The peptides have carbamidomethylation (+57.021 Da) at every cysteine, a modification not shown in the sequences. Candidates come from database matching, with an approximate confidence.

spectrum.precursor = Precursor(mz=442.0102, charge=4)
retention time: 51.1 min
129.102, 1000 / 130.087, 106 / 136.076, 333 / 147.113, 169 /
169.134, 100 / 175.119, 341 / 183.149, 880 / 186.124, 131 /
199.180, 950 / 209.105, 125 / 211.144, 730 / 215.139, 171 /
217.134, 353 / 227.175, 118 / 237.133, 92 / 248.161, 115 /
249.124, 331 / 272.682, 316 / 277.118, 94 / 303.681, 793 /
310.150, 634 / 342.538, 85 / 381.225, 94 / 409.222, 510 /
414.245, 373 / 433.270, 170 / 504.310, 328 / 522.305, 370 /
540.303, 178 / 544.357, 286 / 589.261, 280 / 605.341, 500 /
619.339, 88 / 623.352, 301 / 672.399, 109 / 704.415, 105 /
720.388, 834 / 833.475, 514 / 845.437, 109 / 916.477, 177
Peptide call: TAHVITVPLITDATGKK (confidence 0.99)
Modified residues: none
Elemental formula: C79H137N21O24
Theoretical neutral mass: 1764.0145 Da
Mass error: -1.6 ppm
From protein: Tyrosine--tRNA ligase (tyrS, Q8DS44)
Residues: 213-229
Protein's organism: Streptococcus mutans
Precursor neutral mass: 1764.012 Da
Residues the ladder does not order: T1-H3, V7-L9, T14-K16
Peak labels: y(1)-18 129.102, y(1)-17 130.087, y(1) 147.113, b(3) 310.150, a(4) 381.225, b(4) 409.222, y(4) 433.270, y(5) 504.310, b(5) 522.305, b(16)^3 540.303, b(6)-18 605.341, y(6) 619.339, b(6) 623.352, b(7)-18 704.415, y(7) 720.388, y(8) 833.475

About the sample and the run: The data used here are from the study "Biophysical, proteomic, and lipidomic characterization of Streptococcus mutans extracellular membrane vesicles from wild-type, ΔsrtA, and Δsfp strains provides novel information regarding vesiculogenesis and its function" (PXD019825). The sample originates from Streptococcus mutans serotype C. The sample: material: cytoplasmic membrane; medium: Terleckyj defined medium; genotype: wild type. The protease here was trypsin. Mass spectrometer: Q Exactive HF.